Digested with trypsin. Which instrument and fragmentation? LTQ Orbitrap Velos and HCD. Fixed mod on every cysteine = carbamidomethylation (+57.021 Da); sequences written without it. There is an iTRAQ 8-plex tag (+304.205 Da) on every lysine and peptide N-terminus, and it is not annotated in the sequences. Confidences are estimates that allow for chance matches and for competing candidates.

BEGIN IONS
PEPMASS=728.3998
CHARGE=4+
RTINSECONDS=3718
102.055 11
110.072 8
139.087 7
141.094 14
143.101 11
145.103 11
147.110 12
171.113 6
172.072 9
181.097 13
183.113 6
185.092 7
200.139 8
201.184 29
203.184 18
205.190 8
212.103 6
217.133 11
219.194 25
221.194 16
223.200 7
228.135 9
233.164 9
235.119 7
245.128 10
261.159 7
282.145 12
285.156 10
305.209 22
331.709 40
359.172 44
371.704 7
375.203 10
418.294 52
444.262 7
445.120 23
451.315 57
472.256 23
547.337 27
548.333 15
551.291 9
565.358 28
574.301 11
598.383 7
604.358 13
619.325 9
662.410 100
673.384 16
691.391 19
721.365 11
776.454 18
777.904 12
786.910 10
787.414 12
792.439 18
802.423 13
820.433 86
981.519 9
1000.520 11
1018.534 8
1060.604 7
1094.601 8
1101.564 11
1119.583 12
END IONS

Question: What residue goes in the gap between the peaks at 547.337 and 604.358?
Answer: Observed 57.021, residue mass 57.021, matched to glycine (G).

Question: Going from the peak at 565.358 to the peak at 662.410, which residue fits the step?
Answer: The match is proline (P): gap 97.052, residue mass 97.053.

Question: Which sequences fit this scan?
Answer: IEGSEPTTPFNLFIGNLNPNK [0.99]

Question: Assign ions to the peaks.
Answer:
m/z 102.06: imm(E)
m/z 171.11: int(IG)
m/z 172.07: int(GN)
m/z 200.14: int(NL-CO)
m/z 212.10: int(NP)
m/z 217.13: int(PF-CO)
m/z 228.14: int(NL)
m/z 233.16: int(LF-CO)
m/z 245.13: int(PF)
m/z 261.16: int(LF)
m/z 285.16: int(IGN)
m/z 305.21: intact tag
m/z 331.71: y3^2+
m/z 359.17: int(PFN)
m/z 375.20: int(FNL)
m/z 418.29: b1
m/z 451.32: y1
m/z 472.26: int(PFNL)
m/z 547.34: b2
m/z 548.33: y2-NH3
m/z 565.36: y2
m/z 604.36: b3
m/z 619.33: int(PFNLF)
m/z 662.41: y3
m/z 673.38: b4-H2O
m/z 691.39: b4
m/z 776.45: y4
m/z 792.44: a5
m/z 802.42: b5-H2O
m/z 820.43: b5
m/z 1000.52: b7-H2O
m/z 1018.53: b7
m/z 1060.60: y7
m/z 1101.56: b8-H2O
m/z 1119.58: b8

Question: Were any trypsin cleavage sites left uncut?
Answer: Missed sites: 0.

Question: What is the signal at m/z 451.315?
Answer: The signal at m/z 451.315 corresponds to y1, namely the last residue (K), charge 1+.